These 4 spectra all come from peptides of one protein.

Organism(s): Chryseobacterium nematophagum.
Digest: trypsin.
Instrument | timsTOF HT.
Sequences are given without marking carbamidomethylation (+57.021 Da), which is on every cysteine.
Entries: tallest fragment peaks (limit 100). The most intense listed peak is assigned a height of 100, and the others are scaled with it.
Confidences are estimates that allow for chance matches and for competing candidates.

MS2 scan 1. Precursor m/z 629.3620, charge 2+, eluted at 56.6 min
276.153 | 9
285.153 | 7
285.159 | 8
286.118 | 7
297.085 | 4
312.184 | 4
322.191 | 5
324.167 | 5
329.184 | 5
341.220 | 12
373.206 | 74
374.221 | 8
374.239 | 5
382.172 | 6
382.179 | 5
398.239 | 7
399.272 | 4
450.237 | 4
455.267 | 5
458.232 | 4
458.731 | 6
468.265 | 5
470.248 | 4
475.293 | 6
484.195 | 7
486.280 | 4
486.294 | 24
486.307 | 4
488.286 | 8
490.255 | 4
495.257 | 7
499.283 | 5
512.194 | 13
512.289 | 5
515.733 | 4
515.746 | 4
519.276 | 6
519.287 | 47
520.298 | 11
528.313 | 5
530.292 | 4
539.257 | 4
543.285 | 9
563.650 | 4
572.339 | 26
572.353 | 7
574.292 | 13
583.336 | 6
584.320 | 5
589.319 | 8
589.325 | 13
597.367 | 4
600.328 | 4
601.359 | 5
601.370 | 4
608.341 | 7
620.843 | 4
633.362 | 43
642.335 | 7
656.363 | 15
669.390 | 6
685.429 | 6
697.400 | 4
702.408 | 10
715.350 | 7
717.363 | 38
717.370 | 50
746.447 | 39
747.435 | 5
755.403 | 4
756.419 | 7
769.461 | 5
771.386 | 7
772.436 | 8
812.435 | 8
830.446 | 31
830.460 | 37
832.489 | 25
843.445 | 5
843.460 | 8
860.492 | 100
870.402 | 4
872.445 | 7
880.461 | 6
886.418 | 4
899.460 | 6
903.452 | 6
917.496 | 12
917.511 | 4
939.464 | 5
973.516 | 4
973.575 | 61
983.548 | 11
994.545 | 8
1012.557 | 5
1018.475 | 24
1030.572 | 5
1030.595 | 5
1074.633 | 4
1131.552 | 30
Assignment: GNIINIFLPEK
Reliability: secure, 99%
Peak identities:
| m/z | ion |
|---|---|
| 276.153 | y2 |
| 285.153 | b3 |
| 341.220 | int NII |
| 373.206 | y3 |
| 398.239 | b4 |
| 486.294 | y4 |
| 488.286 | int INIF |
| 495.257 | b5-NH3 |
| 512.289 | b5 |
| 608.341 | b6-NH3 |
| 620.843 | parent-NH3++ |
| 633.362 | y5 |
| 746.447 | y6 |
| 755.403 | b7-NH3 |
| 772.436 | b7 |
| 843.460 | y7-NH3 |
| 860.492 | y7 |
| 973.575 | y8 |

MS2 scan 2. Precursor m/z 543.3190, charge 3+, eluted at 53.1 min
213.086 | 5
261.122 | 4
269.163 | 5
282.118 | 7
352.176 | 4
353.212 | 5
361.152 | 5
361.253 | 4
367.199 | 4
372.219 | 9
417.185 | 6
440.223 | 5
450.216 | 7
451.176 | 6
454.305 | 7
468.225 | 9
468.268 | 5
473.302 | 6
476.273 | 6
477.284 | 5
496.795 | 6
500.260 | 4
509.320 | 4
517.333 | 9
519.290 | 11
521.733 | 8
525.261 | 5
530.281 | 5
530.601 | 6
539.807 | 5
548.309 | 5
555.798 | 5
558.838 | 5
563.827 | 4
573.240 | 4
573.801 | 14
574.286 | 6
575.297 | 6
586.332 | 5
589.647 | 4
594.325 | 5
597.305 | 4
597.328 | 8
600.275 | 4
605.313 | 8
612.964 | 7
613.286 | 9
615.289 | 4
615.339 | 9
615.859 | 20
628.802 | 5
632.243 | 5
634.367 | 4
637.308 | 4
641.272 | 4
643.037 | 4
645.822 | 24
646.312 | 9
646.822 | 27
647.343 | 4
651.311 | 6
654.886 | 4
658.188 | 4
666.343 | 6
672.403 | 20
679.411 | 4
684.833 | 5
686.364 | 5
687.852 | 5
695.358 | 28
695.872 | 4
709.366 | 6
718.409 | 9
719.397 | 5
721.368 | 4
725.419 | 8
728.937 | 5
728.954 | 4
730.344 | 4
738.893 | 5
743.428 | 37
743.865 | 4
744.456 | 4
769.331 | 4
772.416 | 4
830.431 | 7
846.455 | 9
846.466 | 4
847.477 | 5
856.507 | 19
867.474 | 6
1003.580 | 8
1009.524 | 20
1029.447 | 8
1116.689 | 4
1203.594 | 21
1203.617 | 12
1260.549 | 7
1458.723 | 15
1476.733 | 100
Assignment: GNIINIFLPEKELK
Reliability: secure, 99%
Peak identities:
| m/z | ion |
|---|---|
| 372.219 | y6++ |
| 517.333 | y4 |
| 558.838 | y9++ |
| 615.859 | y10++ |
| 672.403 | y11++ |
| 725.419 | y6-H2O |
| 728.937 | y12++ |
| 743.428 | y6 |
| 856.507 | y7 |
| 1003.580 | y8 |

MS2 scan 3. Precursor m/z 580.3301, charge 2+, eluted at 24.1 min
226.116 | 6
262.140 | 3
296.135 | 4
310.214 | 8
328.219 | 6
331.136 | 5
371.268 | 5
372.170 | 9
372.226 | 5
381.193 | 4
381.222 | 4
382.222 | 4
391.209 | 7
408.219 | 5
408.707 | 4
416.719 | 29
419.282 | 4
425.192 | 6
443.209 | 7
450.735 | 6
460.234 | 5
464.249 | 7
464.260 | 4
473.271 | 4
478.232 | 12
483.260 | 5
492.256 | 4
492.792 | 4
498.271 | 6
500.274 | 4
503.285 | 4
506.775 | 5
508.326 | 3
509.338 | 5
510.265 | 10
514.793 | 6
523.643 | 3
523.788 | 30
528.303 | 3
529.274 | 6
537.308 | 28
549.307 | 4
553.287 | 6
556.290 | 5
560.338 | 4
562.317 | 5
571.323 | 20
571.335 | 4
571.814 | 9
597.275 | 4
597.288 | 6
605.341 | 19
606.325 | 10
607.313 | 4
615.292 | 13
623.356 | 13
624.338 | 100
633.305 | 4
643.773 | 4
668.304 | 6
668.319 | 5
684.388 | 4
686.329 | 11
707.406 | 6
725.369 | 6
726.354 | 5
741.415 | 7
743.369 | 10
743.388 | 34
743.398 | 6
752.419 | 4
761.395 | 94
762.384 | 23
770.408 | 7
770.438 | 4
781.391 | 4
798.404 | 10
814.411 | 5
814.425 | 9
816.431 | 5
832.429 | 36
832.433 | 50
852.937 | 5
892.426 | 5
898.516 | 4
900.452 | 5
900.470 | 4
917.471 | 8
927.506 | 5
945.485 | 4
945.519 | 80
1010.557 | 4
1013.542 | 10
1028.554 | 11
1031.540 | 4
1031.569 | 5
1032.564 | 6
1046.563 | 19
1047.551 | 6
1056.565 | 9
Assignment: LTLAHSFKDK
Reliability: secure, 99%
Peak identities:
| m/z | ion |
|---|---|
| 262.140 | y2 |
| 296.135 | int AHS |
| 310.214 | b3-H2O |
| 328.219 | b3 |
| 372.170 | int HSF |
| 372.226 | y3-H2O |
| 416.719 | y7++ |
| 464.260 | y8-H2O++ |
| 478.232 | int SFKD |
| 498.271 | b9-H2O++ |
| 523.788 | y9++ |
| 537.308 | y4 |
| 571.323 | parent-H2O++ |
| 571.814 | parent-NH3++ |
| 605.341 | b6-H2O |
| 606.325 | y5-H2O |
| 607.313 | y5-NH3 |
| 623.356 | b6 |
| 624.338 | y5 |
| 743.388 | y6-H2O |
| 752.419 | b7-H2O |
| 761.395 | y6 |
| 814.425 | y7-H2O |
| 832.433 | y7 |
| 898.516 | b8 |
| 927.506 | y8-H2O |
| 945.519 | y8 |
| 1013.542 | b9 |
| 1028.554 | y9-H2O |
| 1046.563 | y9 |

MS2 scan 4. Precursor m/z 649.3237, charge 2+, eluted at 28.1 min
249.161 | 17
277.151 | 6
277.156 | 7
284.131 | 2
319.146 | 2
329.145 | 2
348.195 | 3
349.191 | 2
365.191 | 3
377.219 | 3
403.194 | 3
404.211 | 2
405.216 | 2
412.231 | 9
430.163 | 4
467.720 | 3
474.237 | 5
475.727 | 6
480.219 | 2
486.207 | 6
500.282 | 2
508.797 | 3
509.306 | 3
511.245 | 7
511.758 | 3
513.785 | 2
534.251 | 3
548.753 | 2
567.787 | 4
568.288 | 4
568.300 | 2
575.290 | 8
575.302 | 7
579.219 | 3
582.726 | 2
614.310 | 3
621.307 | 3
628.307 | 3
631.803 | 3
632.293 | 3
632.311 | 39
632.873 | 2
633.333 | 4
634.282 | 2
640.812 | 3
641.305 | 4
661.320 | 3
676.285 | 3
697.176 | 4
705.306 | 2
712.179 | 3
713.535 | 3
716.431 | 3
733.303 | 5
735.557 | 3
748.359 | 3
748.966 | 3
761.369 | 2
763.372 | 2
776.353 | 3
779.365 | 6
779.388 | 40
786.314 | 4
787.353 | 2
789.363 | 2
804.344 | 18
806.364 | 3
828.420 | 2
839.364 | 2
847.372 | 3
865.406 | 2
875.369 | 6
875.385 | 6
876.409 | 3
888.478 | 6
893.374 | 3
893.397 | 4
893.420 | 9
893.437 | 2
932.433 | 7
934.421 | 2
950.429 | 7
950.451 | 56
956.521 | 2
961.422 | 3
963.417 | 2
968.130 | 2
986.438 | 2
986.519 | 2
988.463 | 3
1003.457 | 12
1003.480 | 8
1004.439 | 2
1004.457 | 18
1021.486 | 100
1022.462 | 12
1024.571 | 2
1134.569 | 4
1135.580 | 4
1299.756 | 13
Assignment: YLAGNFGYGHAK
Reliability: secure, 99%
Peak identities:
| m/z | ion |
|---|---|
| 249.161 | a2 |
| 277.156 | b2 |
| 348.195 | b3 |
| 377.219 | a4 |
| 405.216 | b4 |
| 412.231 | y4 |
| 475.727 | y9++ |
| 511.245 | y10++ |
| 567.787 | y11++ |
| 568.288 | y11++ isotope |
| 575.290 | y5 |
| 632.311 | y6 |
| 640.812 | parent-NH3++ |
| 779.388 | y7 |
| 876.409 | y8-NH3 |
| 893.420 | y8 |
| 950.451 | y9 |
| 1004.457 | y10-NH3 |
| 1021.486 | y10 |
| 1134.569 | y11 |
| 1135.580 | y11 isotope |

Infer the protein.
Tryptophan--tRNA ligase (trpS, A0A3M7TCQ5).

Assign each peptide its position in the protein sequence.
LTLAHSFKDK (104-113), GNIINIFLPEK (198-208), GNIINIFLPEKELK (198-211), YLAGNFGYGHAK (255-266).

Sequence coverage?
Covered residues: 36/322 (11%).